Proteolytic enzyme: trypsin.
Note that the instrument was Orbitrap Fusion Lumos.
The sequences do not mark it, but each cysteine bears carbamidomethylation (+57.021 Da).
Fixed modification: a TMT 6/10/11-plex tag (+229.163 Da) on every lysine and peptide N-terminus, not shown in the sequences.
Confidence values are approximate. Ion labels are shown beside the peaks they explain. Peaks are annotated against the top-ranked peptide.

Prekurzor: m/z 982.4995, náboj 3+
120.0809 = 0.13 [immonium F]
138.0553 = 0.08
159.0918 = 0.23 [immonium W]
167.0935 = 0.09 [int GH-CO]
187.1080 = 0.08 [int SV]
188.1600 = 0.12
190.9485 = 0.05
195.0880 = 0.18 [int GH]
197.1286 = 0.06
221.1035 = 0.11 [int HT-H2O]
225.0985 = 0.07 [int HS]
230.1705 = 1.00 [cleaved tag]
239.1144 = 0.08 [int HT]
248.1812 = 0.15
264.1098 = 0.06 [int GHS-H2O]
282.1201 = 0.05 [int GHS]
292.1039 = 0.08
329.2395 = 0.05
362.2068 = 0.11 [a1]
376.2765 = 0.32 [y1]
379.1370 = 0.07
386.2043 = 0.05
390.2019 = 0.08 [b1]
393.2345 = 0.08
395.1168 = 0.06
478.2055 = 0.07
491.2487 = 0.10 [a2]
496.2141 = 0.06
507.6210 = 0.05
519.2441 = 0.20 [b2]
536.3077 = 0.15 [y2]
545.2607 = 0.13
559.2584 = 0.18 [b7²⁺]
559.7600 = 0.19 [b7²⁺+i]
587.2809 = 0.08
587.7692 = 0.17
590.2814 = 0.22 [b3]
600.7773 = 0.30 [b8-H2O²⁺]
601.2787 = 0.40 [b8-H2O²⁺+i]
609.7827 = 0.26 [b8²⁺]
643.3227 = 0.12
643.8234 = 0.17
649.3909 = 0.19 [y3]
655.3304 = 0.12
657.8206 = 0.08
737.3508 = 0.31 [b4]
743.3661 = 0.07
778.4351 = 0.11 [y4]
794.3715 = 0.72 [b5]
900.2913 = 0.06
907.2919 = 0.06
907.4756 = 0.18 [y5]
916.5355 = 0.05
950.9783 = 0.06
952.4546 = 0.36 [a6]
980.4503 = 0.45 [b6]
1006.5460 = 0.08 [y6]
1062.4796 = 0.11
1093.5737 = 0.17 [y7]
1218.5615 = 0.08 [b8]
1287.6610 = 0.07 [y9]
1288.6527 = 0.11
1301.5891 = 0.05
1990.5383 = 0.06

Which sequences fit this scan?
CEAFGWHTIIVDGHSVEELCK
Match confidence: very strong

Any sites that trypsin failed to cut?
No site was missed.

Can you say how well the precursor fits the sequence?
Theory gives m/z 982.4945; the error is then +5.1 ppm.

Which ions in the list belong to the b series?
b1, b2, b3, b4, b5, b6, b7 and b8.